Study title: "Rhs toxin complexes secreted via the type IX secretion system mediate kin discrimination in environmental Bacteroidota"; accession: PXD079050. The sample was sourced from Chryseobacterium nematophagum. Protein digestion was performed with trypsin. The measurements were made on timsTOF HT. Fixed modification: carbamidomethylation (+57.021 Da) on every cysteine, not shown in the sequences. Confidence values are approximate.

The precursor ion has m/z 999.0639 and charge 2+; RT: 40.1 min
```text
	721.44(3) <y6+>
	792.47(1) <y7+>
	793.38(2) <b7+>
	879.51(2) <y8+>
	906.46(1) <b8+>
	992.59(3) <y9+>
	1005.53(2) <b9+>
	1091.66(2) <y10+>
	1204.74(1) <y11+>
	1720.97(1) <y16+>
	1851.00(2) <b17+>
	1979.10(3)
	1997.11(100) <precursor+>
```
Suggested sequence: IYDESGKLVLSAPLNIHK (prob. 90%)
Chemical formula: C91H149N23O27
Calculated monoisotopic mass: 1996.0993 Da
Error: +7.0 ppm
Backbone bonds with an ion: 8 of 17
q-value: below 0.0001
Protein: T9SS C-terminal target domain-containing protein (D1632_17690, A0A3M7L7F5)
Residues: 227-244
Taxon: Chryseobacterium nematophagum